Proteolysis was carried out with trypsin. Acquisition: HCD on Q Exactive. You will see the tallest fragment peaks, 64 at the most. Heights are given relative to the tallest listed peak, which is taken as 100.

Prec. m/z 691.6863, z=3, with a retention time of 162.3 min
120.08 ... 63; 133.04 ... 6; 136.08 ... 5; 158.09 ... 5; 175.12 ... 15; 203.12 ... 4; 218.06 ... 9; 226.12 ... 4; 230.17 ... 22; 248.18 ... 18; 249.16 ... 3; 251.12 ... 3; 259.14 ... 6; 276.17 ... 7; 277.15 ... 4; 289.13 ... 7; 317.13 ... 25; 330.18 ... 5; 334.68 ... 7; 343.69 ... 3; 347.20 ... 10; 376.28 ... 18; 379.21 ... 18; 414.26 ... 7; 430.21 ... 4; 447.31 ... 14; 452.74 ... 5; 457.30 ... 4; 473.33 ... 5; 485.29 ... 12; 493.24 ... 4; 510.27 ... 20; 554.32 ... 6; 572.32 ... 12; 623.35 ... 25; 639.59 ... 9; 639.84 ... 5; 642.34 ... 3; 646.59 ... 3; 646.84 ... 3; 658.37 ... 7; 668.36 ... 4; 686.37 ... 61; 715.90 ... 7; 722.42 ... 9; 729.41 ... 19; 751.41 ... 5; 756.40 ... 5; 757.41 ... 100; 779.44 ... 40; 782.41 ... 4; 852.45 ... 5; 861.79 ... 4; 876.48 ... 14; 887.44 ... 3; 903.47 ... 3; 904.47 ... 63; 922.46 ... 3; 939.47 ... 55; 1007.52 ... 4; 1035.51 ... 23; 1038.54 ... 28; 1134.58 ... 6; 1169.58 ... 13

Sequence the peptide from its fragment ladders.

The precursor at m/z 691.6863 with charge 3+ has a neutral mass of 2072.037 Da.

y ladder, read from the C-terminal end, beginning with water plus a proton (19.018):
y1 175.12: +156.10 = R
y2 276.17: +101.05 = T
y3 347.20: +71.03 = A
y4 510.27: +163.07 = Y
y5 623.35: +113.08 = L/I
y6 722.42: +99.07 = V
y7 779.44: +57.02 = G
y8 939.47: +160.03 = C(+57.02)
y9 1038.54: +99.07 = V
y10 1169.58: +131.04 = M
Subtracting the last y ion from MH+: 903.46 = residues left unassigned

b series, N-terminal residue first, counted from a proton (1.007):
b2 414.26: +413.25 = a gap, perhaps P + S, after taking off the terminal +229.16
b3 485.29: +71.03 = A
b4 572.32: +87.03 = S
b5 686.37: +114.05 = N
b6 757.41: +71.04 = A
b7 904.47: +147.06 = F
b8 1035.51: +131.04 = M
b9 1134.58: +99.07 = V

That gives (413.25 Da)ASNAFMVC(+57.02)GVLYATR; these steps do not settle the rest. Read L as L or I.

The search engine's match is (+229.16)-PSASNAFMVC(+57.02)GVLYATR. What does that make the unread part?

(+229.16)-PS accounts for the 413.25 gap (calc. 413.248).
Peptide mass: 2072.039 Da (calculated).

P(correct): 99%
Identified fragments: [(757.41, "b6"), (120.08, "imm(F)"), (904.47, "b7"), (686.37, "b5"), (939.47, "y8"), (779.44, "y7"), (1038.54, "y9"), (623.35, "y5"), (317.13, "int. VC(+57.02)G"), (1035.51, "b8"), (230.17, "intact tag"), (510.27, "y4"), (729.41, "a6"), (175.12, "y1"), (876.48, "a7"), (1169.58, "y10"), (485.29, "b3"), (572.32, "b4"), (347.20, "y3"), (722.42, "y6"), (218.06, "int. C(+57.02)G"), (414.26, "b2"), (658.37, "a5"), (276.17, "y2"), (1134.58, "b9"), (554.32, "b4-H2O"), (133.04, "imm(C(cam))"), (259.14, "y2-NH3"), (330.18, "y3-NH3"), (158.09, "y1-NH3"), (136.08, "imm(Y)"), (493.24, "y4-NH3"), (668.36, "b5-H2O"), (1007.52, "a8"), (277.15, "int. LY"), (457.30, "a3"), (887.44, "b7-NH3"), (249.16, "int. LY-CO")]